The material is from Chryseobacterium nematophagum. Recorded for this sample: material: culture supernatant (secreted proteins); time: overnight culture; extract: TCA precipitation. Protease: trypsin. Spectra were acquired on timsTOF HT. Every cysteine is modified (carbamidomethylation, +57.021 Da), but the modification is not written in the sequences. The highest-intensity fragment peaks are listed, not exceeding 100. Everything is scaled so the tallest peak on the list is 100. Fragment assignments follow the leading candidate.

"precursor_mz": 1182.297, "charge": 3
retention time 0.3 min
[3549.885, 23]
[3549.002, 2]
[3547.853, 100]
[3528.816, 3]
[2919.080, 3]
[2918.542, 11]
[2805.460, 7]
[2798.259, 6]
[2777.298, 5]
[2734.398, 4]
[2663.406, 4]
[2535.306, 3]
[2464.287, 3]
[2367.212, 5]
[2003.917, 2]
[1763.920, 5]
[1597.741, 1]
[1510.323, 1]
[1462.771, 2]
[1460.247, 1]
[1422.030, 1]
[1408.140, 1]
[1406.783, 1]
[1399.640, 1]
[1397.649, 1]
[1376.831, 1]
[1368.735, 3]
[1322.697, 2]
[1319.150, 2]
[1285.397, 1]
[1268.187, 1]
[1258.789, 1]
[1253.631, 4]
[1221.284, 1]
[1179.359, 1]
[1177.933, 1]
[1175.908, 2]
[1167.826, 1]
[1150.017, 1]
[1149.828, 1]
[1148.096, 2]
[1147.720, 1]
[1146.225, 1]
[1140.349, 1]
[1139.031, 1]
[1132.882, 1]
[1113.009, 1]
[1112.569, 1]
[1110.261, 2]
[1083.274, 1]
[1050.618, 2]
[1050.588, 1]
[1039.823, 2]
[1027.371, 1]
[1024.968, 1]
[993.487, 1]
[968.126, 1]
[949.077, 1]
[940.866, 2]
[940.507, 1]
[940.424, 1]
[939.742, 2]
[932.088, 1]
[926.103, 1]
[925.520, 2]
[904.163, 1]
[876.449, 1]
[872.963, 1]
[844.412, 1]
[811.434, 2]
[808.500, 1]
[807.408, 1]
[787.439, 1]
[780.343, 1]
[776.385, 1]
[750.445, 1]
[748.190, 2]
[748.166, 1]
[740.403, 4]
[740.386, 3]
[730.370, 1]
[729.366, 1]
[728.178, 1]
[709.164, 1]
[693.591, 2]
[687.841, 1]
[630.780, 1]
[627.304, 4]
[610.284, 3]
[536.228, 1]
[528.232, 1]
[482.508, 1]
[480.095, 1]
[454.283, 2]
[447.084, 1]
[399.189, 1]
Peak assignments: y4+ 454.28, y8+ 808.50, y11+ 1050.62, y17+ 1763.92, y25+ 2464.29, y26+ 2535.31, y26++ 1268.19, y27+ 2663.41, y28+ 2734.40, y29+ 2805.46, y30+ 2918.54, b5+ 528.23, b6+ 627.30, b7+ 740.39, b8+ 811.43, b14+ 1322.70, b6-NH3+ 610.28, b10-NH3+ 993.49
Proposed peptides:
1. IGENNVIAAQAGIAGSTTIGDWNQIGGQVGVVGHIK (fairly confident)
Modified residues: none
Chemical formula: C154H250N46O50
Monoisotopic mass: 3543.8434 Da
Bond coverage: 12 of 35
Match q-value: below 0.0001
Protein match: UDP-3-O-acylglucosamine N-acyltransferase (lpxD, A0A3M7TF46)
Protein's organism: Chryseobacterium nematophagum
Precursor neutral mass: 3543.869 Da